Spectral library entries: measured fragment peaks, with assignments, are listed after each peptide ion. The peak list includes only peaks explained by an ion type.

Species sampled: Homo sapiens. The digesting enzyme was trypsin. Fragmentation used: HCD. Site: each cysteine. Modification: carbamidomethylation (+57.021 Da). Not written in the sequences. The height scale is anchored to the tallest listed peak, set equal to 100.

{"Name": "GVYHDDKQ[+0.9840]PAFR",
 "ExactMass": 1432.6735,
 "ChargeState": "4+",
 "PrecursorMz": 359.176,
 "mass": [110.072,120.081,129.102,136.076,141.102,157.097,158.092,169.097,175.119,244.129,245.642,253.093,273.135,301.129,305.161,316.165,322.187,368.118,372.183,374.213,393.224,416.156,420.532,422.718,426.535,431.725,472.266,473.254,480.230,488.199,490.277,496.214,531.184,548.763,557.767,619.320,747.414,862.440,977.467],
 "height": [13,5,77,23,3,5,2,3,14,2,32,9,8,32,5,2,23,7,6,1,29,10,5,2,7,2,1,5,3,6,100,5,11,4,9,8,2,3,2],
 "assignment": ["H immonium","F immonium","a2","Y immonium","internal PA-CO","b2","y1-NH3","internal PA","y1","internal DK","y4++","internal HD","internal YH-CO","internal YH","y2-NH3","internal PAF","y2","internal HDD","y9+++","y6++","y3","internal YHD","b11+++","y7-H2O++","y10+++","y7++","y4-H2O","y4-NH3","y8-H2O++","internal DDKQ[+0.9840]","y4","internal HDDK","internal YHDD","y9-H2O++","y9++","y5","y6","y7","y8"]}
Estimated probability: 99%

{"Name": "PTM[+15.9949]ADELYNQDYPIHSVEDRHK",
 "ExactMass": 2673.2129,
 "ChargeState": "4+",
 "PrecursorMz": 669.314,
 "mass": [101.072,102.056,110.072,129.103,130.087,136.076,147.113,199.108,243.109,244.092,278.114,284.174,328.133,346.144,417.182,440.274,463.153,468.208,495.250,504.255,514.198,532.208,537.289,555.302,597.250,600.321,609.324,633.259,661.248,681.850,684.341,690.856,710.334,739.359,739.861,746.345,748.368,756.325,774.334,783.408,803.882,812.400,853.424,860.907,869.420,937.400,942.438,950.955,989.485,1007.506,1217.640],
 "height": [4,2,17,8,4,100,9,3,5,3,8,3,3,5,7,9,2,3,5,11,4,14,2,8,4,8,21,2,18,7,7,24,7,6,6,5,13,8,20,4,14,4,2,12,11,3,5,3,2,8,4],
 "assignment": ["Q immonium","E immonium","H immonium","y1-H2O","y1-NH3","Y immonium","y1","b2","internal NQ","internal QD","internal YN","y2","b3-H2O","b3","b4","y3","internal M[+15.9949]ADE","b5-CH4SO","y8-H2O++","y8++","b5-H2O","b5","y4-H2O","y4","b6-CH4SO","y10-H2O++","y10++","a6","b6","y11-H2O++","y5","y11++","b7-CH4SO","y12-H2O++","y12-NH3++","a7","y12++","b7-H2O","b7","y6","y13-NH3++","y13++","y7-NH3","y14-NH3++","y14++","b8","y15-NH3++","y15++","y8-H2O","y8","y10"]}
Estimated probability: 99%